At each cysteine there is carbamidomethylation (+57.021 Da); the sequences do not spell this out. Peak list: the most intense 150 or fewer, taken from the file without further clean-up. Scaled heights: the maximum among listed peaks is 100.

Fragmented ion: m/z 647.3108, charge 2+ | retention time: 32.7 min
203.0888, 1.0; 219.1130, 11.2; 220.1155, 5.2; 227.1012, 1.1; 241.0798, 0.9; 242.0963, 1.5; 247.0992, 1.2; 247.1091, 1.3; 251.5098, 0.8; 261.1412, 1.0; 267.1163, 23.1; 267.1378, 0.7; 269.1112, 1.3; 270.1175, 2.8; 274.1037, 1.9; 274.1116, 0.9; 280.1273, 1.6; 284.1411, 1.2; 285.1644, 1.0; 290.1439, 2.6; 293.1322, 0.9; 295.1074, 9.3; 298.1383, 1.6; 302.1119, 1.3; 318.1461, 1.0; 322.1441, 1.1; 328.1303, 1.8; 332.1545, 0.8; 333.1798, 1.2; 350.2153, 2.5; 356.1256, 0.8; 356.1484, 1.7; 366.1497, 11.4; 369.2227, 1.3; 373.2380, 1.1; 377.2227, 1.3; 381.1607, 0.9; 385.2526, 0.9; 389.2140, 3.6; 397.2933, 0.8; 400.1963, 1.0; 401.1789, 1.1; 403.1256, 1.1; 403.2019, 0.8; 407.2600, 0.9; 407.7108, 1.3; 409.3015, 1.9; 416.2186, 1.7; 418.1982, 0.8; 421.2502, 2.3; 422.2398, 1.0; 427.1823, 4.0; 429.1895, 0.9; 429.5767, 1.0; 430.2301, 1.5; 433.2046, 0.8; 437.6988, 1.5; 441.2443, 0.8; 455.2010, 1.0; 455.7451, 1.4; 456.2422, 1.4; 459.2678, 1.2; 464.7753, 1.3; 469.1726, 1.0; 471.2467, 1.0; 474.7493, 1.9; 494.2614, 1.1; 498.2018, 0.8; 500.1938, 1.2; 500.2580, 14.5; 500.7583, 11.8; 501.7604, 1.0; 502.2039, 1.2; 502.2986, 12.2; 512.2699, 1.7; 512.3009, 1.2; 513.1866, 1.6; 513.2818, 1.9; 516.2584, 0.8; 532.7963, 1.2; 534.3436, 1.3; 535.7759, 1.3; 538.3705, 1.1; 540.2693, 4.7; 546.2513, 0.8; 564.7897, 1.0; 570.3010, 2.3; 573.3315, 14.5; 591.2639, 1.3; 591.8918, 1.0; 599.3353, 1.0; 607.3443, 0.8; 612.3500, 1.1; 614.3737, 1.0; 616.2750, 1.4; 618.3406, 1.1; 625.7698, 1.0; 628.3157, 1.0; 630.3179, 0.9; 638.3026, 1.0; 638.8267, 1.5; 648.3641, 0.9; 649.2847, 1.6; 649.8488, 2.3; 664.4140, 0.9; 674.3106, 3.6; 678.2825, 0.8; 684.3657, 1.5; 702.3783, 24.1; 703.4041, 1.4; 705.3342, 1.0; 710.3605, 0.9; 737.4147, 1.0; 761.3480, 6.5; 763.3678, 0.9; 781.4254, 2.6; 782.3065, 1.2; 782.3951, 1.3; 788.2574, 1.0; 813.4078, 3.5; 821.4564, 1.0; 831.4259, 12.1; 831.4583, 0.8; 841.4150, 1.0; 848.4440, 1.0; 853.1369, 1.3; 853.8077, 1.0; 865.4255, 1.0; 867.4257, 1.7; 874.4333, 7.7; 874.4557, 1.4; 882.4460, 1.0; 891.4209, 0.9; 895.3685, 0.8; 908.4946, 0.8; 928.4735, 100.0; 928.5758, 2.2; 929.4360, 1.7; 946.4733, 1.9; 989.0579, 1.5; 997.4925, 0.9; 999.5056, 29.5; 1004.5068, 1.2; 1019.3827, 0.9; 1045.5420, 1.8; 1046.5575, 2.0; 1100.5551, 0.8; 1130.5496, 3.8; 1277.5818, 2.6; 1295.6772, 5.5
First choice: YMAPEEALVDR
Probability: 0.99
Molecular formula: C56H88N14O19S
Theoretical neutral mass: 1292.6071 Da
Backbone bonds with an ion: 9 of 10
Cleavage: one end was not made by the enzyme
Fragment annotation: {"928.47": "y8", "999.51": "y9", "702.38": "y6", "267.12": "a2", "573.33": "y5", "500.26": "y9 2+", "502.30": "y4", "831.43": "y7", "500.76": "y9 2+ iso1", "366.15": "b3", "295.11": "b2", "540.27": "internal PEEAL", "427.18": "internal APEE", "1130.55": "y10", "389.21": "y3", "813.41": "y7-H2O", "290.14": "y2", "416.22": "y7 2+", "280.13": "internal APE-H2O", "298.14": "internal APE", "684.37": "y6-H2O", "227.10": "internal PE", "638.30": "p-H2O 2+"}

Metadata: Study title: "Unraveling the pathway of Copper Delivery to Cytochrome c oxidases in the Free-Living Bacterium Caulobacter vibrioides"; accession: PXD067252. Sample species: Caulobacter vibrioides NA1000. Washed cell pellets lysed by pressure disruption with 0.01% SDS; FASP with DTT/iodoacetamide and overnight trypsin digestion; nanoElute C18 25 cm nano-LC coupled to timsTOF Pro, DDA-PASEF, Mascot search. Conditions of this sample: strain: NA1000; material: whole cells. Enzymatic digestion was performed using trypsin. Instrument of acquisition: timsTOF Pro.